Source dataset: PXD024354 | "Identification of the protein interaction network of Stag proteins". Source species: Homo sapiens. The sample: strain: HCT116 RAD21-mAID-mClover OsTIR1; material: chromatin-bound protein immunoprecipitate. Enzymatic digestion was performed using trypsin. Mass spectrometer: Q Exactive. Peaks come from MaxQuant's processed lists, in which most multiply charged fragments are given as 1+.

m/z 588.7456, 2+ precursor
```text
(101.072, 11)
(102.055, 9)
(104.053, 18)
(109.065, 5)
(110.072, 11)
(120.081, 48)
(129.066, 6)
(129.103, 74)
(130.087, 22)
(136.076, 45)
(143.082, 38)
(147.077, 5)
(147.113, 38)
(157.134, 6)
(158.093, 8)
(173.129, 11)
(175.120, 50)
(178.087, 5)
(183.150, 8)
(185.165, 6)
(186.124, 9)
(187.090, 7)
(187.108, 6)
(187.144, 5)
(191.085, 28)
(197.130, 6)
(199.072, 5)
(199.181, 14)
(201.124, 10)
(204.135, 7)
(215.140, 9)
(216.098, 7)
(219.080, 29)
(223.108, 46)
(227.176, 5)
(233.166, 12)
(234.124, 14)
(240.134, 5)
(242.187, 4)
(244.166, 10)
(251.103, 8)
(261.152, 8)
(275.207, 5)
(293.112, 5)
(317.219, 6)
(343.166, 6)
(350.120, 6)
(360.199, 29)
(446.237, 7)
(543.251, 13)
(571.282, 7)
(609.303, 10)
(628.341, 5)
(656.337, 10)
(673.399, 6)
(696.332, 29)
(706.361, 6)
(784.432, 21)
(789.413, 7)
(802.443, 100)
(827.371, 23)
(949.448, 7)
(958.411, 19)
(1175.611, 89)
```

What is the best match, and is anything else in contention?
* SMMMSYAAER	99%

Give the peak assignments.
mz,ion
175.120,y1
136.076,Imm-Y
696.332,y6
219.080,b2
191.085,a2
827.371,y7
958.411,y8
104.053,Imm-M
609.303,y5
102.055,Imm-E
158.093,y1-NH3
446.237,y4
350.120,b3

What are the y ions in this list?
y1, y4, y5, y6, y7 and y8.

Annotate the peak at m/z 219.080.
m/z 219.080 is b2: the first 2 residues (SM), charge 1+.